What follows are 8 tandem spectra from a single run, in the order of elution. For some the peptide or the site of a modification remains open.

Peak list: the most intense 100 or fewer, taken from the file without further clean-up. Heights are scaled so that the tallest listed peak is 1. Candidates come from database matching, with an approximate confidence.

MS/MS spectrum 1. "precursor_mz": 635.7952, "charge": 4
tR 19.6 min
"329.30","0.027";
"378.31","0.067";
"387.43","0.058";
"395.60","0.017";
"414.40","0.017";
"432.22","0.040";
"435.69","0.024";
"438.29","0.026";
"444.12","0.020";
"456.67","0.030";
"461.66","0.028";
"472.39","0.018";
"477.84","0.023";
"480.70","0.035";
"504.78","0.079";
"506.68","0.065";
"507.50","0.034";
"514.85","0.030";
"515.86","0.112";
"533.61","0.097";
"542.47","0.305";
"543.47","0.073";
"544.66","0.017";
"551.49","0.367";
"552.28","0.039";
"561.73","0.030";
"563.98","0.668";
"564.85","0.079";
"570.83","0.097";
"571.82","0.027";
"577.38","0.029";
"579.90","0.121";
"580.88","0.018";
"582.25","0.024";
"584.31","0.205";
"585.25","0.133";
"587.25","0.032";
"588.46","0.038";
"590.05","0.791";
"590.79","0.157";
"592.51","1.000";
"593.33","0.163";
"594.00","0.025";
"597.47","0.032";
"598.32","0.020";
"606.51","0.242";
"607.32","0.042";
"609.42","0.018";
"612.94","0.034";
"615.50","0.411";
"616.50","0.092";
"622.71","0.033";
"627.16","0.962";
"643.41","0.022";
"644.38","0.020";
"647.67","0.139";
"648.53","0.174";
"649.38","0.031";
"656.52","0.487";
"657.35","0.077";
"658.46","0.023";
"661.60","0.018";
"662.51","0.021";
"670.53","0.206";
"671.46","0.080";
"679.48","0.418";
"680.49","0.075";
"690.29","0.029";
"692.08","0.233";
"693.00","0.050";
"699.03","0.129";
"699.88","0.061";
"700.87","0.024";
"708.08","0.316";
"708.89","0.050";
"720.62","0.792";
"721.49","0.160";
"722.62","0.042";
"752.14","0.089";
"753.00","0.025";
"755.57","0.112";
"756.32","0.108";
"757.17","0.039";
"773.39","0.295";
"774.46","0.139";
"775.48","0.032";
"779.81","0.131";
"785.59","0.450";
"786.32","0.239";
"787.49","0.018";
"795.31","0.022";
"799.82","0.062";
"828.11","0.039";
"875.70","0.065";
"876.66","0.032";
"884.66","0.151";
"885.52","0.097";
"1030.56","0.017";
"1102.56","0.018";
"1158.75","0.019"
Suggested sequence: GETGNKGEP(ox)GSAGAQGPP(ox)GPSGEEGKR (prob. 50%) or GETGNKGEP(ox)GSAGAQGPPGP(ox)SGEEGKR (prob. 20%)
The doubt is over which residue is modified.
Precursor neutral mass: 2539.152 Da
Annotation, assuming the first:
- y12 2+, 592.51
- y15 2+, 720.62
- y19 3+, 590.05
- y11 2+, 563.98
- y13 2+, 656.52
- y25 3+, 785.59
- b15 2+, 679.48
- b14 2+, 615.50
- b12 2+, 551.49
- b16 2+, 708.08
- b8, 773.39
- b14-H2O 2+, 606.51
- y14 2+, 692.08
- b15-H2O 2+, 670.53
- y19 2+, 884.66
- b8 isotope, 774.46
- b16-H2O 2+, 699.03
- b13 2+, 579.90
- b11 2+, 515.86
- y17 3+, 533.61
- b13-H2O 2+, 570.83
- b6, 587.25

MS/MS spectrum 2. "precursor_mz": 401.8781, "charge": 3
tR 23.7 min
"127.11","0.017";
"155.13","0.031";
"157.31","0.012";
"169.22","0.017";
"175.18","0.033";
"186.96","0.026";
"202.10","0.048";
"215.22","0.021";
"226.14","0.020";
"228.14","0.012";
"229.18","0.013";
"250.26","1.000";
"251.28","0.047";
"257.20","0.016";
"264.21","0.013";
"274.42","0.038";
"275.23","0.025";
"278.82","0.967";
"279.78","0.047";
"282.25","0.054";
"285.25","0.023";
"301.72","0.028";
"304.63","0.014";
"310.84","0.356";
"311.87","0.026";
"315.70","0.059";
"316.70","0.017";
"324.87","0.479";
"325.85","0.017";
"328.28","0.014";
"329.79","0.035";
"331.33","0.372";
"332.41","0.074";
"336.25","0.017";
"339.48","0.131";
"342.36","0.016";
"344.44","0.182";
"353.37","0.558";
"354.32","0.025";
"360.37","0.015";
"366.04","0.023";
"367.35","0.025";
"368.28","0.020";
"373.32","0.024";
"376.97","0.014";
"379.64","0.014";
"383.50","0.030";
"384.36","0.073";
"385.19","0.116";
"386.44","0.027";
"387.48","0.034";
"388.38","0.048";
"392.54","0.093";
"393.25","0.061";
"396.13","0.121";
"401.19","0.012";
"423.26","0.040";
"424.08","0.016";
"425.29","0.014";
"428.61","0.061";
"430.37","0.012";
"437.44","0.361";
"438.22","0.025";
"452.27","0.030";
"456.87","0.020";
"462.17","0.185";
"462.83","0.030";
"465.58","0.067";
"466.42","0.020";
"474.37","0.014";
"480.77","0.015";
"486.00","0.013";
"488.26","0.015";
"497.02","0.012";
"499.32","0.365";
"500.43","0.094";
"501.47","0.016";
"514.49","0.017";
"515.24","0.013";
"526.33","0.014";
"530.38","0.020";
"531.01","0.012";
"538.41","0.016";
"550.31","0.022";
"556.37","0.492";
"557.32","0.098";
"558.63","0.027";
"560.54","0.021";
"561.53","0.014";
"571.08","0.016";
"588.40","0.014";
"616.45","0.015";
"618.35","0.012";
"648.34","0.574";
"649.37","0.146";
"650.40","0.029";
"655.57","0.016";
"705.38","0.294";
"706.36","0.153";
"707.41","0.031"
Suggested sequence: unassigned
Precursor neutral mass: 1202.612 Da

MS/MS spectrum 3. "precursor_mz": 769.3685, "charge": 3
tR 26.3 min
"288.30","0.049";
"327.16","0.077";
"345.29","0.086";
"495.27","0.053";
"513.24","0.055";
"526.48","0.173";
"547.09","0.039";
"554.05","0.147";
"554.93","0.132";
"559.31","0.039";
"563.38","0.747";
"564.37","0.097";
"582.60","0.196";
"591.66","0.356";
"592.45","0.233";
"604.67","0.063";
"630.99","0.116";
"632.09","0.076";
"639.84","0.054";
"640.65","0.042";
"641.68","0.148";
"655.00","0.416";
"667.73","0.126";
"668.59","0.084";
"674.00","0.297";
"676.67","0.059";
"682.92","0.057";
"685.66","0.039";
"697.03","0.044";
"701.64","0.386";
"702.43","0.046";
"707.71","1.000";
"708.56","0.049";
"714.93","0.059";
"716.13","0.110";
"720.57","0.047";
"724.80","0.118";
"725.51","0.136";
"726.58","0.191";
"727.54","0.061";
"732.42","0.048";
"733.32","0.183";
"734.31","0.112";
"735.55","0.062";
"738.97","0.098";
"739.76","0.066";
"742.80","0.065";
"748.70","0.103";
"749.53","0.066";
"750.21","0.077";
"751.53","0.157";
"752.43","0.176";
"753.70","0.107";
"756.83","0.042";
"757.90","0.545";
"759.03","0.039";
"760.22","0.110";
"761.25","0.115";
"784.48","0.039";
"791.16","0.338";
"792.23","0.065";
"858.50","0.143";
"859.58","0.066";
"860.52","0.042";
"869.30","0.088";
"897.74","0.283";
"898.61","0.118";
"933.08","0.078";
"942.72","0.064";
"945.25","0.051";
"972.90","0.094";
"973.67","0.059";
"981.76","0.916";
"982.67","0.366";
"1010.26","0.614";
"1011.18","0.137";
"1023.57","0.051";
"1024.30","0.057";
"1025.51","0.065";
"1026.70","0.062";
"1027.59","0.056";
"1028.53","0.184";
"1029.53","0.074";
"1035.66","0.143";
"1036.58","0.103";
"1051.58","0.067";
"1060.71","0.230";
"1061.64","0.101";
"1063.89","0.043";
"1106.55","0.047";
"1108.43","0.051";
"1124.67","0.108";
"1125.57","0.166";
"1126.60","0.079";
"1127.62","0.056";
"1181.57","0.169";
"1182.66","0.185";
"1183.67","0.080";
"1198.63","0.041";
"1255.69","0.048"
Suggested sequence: GETGDIGPMGLPGRDGIPGSPGDPG (prob. 90%)
Molecular formula: C96H152N28O36S
Bond coverage: 6 of 24
Precursor neutral mass: 2305.084 Da
Stretches of unproven order: G1-E2, T3-M9, G10-L11, R14-S20, P21-G25
Annotation:
- y21 2+ or b21 2+, 981.76
- y22 2+ or b22 2+, 1010.26
- y13 2+ or b13 2+, 591.66
- y23 2+, 1060.71
- b13, 1182.66
- b11, 1028.53
- y13, 1181.57
- b12, 1125.57
- b9, 858.50
- y16 2+, 724.80
- y12, 1124.67
- y4 or b4, 345.29
- b13 isotope, 1183.67
- b12 isotope, 1126.60
- b20 2+, 933.08
- b11 isotope, 1029.53
- b9 isotope, 859.58
- y14 2+, 639.84

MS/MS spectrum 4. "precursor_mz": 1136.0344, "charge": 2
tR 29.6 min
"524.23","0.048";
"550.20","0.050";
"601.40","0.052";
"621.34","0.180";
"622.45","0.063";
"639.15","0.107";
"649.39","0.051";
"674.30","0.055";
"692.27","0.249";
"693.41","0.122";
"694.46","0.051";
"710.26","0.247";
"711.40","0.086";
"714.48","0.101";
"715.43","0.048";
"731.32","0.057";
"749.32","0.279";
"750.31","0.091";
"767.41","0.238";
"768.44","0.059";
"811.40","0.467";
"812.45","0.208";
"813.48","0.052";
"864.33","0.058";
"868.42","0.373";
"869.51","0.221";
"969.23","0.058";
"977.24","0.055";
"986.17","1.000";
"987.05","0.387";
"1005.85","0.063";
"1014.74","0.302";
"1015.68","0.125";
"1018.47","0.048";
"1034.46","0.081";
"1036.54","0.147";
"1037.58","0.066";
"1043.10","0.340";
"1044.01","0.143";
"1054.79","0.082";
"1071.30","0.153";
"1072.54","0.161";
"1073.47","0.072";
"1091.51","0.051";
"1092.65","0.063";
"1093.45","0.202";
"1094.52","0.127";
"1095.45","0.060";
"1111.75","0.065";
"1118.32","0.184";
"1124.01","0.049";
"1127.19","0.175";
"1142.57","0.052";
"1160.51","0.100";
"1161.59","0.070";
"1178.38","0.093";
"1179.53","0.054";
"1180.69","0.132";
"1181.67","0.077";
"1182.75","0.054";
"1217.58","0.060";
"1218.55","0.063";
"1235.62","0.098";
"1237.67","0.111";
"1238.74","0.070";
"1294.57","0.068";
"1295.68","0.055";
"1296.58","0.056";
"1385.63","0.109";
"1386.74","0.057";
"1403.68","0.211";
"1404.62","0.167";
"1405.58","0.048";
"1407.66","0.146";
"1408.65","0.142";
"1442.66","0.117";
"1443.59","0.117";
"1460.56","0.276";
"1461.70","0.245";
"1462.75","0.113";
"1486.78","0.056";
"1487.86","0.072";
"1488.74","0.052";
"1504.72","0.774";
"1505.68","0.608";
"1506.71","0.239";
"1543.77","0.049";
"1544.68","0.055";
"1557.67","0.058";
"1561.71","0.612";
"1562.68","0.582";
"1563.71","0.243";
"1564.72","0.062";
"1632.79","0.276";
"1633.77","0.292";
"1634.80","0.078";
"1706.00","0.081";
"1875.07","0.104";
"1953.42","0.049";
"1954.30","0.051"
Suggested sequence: GEGGPP(ox)GAAGPP(ox)GGSGPAGPP(ox)GP(ox)QGVK (prob. 65%)
Precursor neutral mass: 2270.054 Da
Annotation:
- y23 2+, 986.17
- y17, 1504.72
- y18, 1561.71
- y17 isotope, 1505.68
- y18 isotope, 1562.68
- y8, 811.40
- y9, 868.42
- y25 2+, 1043.10
- y24 2+, 1014.74
- y19 isotope, 1633.77
- b10-H2O, 749.32
- b19, 1460.56
- y19, 1632.79
- b9-H2O, 692.27
- b9, 710.26
- b19 isotope, 1461.70
- b10, 767.41
- y9 isotope, 869.51
- b18, 1403.68
- y8 isotope, 812.45
- y12, 1093.45
- b8-H2O, 621.34
- precursor-H2O 2+, 1127.19
- b18 isotope, 1404.62
- y11, 1036.54
- y16, 1407.66
- y16 isotope, 1408.65
- y13, 1180.69
- y12 isotope, 1094.52
- b9-H2O isotope, 693.41
- b19-H2O, 1442.66
- b19-H2O isotope, 1443.59
- y14, 1237.67
- b18-H2O, 1385.63
- b8, 639.15
- y7, 714.48
- b15-H2O, 1160.51
- b16, 1235.62
- b15, 1178.38
- b10-H2O isotope, 750.31
- b9 isotope, 711.40
- b13, 1034.46
- y13 isotope, 1181.67
- y14 isotope, 1238.74
- b15-H2O isotope, 1161.59
- y15, 1294.57
- y11 isotope, 1037.58
- b8-H2O isotope, 622.45
- b16-H2O, 1217.58
- b10 isotope, 768.44
- b20, 1557.67
- b11, 864.33
- b18-H2O isotope, 1386.74
- y17-H2O, 1486.78
- y15 isotope, 1295.68
- y18-NH3, 1544.68
- b15 isotope, 1179.53
- y6, 601.40
- b14, 1091.51
- b7-H2O, 550.20
- y18-H2O, 1543.77
- y11-H2O, 1018.47
- y7 isotope, 715.43

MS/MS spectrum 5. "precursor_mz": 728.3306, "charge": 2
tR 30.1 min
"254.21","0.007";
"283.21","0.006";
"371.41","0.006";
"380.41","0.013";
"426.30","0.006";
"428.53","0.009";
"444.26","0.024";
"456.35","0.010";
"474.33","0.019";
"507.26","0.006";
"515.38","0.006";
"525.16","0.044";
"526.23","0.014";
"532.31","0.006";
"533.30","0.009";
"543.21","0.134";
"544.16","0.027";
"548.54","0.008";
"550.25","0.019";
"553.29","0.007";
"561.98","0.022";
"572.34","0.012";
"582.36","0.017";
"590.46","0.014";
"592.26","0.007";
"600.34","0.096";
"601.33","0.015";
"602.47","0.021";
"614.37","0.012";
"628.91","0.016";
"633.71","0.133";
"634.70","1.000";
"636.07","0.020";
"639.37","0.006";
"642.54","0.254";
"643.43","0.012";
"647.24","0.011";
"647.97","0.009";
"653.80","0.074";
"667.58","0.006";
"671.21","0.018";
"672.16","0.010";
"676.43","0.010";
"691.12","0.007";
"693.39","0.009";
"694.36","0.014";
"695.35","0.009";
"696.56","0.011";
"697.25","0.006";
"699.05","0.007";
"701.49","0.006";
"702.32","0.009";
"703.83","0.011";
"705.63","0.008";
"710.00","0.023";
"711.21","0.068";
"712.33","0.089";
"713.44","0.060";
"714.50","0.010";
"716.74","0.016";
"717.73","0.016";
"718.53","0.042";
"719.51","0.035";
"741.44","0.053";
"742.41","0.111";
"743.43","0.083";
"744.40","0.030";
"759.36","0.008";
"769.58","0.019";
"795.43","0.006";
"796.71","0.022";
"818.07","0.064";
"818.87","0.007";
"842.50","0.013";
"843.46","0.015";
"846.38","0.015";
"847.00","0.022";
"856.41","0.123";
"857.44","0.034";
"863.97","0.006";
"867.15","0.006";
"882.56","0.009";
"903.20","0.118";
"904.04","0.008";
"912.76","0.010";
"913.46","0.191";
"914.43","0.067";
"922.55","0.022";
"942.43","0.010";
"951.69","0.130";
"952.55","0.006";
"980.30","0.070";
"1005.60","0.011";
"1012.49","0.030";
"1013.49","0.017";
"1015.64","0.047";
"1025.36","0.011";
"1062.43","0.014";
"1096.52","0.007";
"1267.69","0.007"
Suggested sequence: GDP(ox)GTVGPP(ox)GPMGER (prob. 25%) or GDP(ox)GTVGP(ox)PGPMGER (prob. 10%)
The doubt is over which residue is modified.
Precursor neutral mass: 1454.647 Da
Annotation, assuming the first:
- y13 2+, 642.54
- y9, 913.46
- b6, 543.21
- y13-H2O 2+ or y13-NH3 2+, 633.71
- y8, 856.41
- y7-NH3, 742.41
- b7, 600.34
- y9 isotope, 914.43
- y7-H2O, 741.44
- b6-H2O, 525.16
- y8 isotope, 857.44
- y10, 1012.49
- b6 isotope, 544.16
- b5, 444.26
- y10 isotope, 1013.49
- b7 isotope, 601.33
- b6-H2O isotope, 526.23

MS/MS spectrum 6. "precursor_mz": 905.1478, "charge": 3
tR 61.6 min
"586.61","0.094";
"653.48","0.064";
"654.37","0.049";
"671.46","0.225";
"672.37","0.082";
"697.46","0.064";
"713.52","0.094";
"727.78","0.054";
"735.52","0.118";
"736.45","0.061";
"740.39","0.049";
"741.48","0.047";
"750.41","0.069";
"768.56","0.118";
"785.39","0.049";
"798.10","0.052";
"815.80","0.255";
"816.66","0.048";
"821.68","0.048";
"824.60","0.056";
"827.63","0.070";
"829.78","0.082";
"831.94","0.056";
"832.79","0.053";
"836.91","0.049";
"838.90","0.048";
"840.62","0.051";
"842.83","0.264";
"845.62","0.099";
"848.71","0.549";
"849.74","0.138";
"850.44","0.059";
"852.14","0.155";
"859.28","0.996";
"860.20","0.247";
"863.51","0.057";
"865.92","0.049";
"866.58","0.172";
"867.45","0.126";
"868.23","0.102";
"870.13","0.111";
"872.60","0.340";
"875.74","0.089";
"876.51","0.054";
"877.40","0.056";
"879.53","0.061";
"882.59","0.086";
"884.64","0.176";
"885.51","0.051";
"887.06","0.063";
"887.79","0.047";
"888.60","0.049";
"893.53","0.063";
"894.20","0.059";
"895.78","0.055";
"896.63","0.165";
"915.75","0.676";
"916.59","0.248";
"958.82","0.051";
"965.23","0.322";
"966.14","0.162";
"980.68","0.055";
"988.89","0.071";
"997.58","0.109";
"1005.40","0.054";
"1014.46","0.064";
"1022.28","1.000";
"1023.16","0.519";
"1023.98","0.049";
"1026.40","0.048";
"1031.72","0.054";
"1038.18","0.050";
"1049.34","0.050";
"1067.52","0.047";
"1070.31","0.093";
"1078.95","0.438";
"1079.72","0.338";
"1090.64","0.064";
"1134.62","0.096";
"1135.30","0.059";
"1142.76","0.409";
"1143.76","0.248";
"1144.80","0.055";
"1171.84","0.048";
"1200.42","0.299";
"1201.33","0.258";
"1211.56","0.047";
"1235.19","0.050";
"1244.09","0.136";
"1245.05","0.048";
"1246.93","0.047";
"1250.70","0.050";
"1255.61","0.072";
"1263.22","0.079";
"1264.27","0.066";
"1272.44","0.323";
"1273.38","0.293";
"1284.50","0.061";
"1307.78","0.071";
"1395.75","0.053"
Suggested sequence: VAGSDQLNVISC(cam)QGLSQSRPGISLVK (prob. 99%)
Molecular formula: C114H197N35O39S
Bond coverage: 14 of 25
Precursor neutral mass: 2712.422 Da
Stretches of unproven order: S11-C12, Q13-L15, S16-R19, P20-I22, S23-K26
Annotation:
- y19 2+, 1022.28
- y16 2+, 859.28
- y17 2+, 915.75
- y24 3+, 848.71
- y20 2+, 1078.95
- y21 2+, 1142.76
- y25 3+, 872.60
- y24 2+, 1272.44
- y18 2+, 965.23
- y22 2+, 1200.42
- y15 2+ or b16 2+, 815.80
- y13 2+ or b7, 671.46
- b9, 884.64
- y23 2+, 1244.09
- y14 2+, 735.52
- b10, 997.58
- b22 2+, 1134.62
- y7, 713.52
- y11 2+, 586.61
- y23 3+, 829.78
- y25 2+, 1307.78
- b9 isotope, 885.51
- b8, 785.39

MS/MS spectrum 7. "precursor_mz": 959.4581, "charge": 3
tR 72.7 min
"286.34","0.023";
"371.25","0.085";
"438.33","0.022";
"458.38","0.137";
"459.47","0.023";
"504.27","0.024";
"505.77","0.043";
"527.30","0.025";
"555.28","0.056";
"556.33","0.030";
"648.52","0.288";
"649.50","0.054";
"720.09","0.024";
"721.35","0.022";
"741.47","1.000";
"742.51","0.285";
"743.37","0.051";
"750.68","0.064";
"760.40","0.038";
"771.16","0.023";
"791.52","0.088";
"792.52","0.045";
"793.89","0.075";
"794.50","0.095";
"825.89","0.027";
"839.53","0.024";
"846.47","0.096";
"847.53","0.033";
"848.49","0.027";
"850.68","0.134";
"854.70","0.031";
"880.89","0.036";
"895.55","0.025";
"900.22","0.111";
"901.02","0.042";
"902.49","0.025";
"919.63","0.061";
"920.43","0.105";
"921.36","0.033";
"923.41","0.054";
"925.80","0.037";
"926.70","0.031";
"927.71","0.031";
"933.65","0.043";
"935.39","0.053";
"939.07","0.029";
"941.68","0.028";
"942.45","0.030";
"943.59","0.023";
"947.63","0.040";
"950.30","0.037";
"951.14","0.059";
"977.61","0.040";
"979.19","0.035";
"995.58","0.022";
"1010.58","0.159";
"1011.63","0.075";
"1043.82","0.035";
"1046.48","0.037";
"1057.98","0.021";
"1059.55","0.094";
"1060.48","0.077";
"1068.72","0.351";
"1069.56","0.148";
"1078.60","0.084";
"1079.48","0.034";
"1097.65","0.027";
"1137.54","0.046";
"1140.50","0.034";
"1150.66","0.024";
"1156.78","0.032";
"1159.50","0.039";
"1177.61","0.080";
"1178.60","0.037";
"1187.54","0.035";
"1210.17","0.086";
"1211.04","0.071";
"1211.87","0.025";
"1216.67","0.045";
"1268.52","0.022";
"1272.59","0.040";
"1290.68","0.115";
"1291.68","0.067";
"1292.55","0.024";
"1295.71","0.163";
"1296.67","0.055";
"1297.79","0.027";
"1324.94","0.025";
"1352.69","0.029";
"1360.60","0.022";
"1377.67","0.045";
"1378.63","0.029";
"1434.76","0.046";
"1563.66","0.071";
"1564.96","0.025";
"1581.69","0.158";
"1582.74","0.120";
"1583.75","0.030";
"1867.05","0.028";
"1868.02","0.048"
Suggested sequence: GPDSFTDAEGTVISGFP(ox)GDP(ox)GVP(ox)GLP(ox)GLR (prob. 70%)
Precursor neutral mass: 2875.352 Da
Annotation:
- y7, 741.47
- b22 2+, 1068.72
- y13 2+, 648.52
- y7 isotope, 742.51
- y13, 1295.71
- y10, 1010.58
- b16, 1581.69
- y4, 458.38
- y17 2+, 850.68
- b16 isotope, 1582.74
- b13, 1290.68
- y18 2+, 900.22
- b9, 920.43
- b22-H2O 2+, 1059.55
- b16 2+ or b8, 791.52
- b25 2+, 1210.17
- y7 2+, 371.25
- b11, 1078.60
- b12, 1177.61
- y16 2+, 793.89
- y10 isotope, 1011.63
- b13 isotope, 1291.68
- y15 2+, 750.68
- y13 isotope, 1296.67
- b15, 1434.76
- b14, 1377.67
- b10, 977.61
- b12 isotope, 1178.60
- y20 2+, 979.19
- y21 2+, 1043.82
- b11 isotope, 1079.48
- b9 isotope, 921.36
- b14 isotope, 1378.63
- b9-H2O, 902.49
- b5, 504.27
- y4 isotope, 459.47

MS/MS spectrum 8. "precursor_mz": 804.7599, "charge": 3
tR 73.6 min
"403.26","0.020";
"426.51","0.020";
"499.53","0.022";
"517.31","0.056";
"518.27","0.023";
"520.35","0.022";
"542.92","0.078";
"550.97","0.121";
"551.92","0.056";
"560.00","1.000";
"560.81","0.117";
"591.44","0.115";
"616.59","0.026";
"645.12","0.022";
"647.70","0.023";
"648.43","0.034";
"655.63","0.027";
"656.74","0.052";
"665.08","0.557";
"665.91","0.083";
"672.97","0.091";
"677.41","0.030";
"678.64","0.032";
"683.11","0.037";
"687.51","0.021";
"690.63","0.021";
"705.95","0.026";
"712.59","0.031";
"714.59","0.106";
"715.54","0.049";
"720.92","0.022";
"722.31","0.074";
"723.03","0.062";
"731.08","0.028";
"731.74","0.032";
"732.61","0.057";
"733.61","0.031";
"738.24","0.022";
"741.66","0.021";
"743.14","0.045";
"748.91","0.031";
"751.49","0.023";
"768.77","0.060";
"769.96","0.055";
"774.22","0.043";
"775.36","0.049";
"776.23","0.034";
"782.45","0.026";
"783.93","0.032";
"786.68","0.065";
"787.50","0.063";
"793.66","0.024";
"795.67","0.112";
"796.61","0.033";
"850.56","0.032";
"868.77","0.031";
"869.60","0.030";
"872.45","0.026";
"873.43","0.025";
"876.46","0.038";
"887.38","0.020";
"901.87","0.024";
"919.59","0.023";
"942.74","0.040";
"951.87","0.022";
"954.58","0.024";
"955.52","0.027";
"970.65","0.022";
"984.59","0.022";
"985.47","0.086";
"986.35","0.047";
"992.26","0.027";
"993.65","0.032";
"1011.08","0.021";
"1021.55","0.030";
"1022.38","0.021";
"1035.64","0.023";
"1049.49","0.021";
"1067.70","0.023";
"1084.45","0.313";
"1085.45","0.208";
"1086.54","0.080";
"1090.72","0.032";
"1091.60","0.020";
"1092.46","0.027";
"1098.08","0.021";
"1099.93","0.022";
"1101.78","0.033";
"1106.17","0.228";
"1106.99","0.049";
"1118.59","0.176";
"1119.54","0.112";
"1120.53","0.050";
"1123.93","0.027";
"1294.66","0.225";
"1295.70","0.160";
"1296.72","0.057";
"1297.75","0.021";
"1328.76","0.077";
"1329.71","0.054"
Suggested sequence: YAPAGGPEELVPIPGNTNYAILR (prob. 90%)
Molecular formula: C110H170N28O33
Bond coverage: 9 of 22
Species: Rattus norvegicus
Precursor neutral mass: 2411.258 Da
Stretches of unproven order: Y1-A4, P7-E9, G15-N16, T17-R23
Annotation:
- y10 2+, 560.00
- y12 2+, 665.08
- b11, 1084.45
- b13, 1294.66
- b11 isotope, 1085.45
- y10, 1118.59
- b13 isotope, 1295.70
- b12 2+, 591.44
- y13 2+, 714.59
- b10, 985.47
- y12, 1328.76
- b6, 517.31
- y12 isotope, 1329.71
- b10 isotope, 986.35
- y7, 850.56
- y9, 1021.55
- b9, 872.45
- b6 isotope, 518.27
- y9 isotope, 1022.38
- b4, 403.26

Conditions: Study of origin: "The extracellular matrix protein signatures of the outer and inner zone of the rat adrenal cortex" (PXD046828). In terms of species, the sample is from Rattus norvegicus. Conditions of this sample: strain: Sprague-Dawley; extract: decellularized extracellular matrix; sex: female. The proteins underwent trypsin digestion. Tandem mass spectra were obtained on LTQ Orbitrap Velos by means of CID fragmentation. Fragment m/z values are accurate only to about 0.5.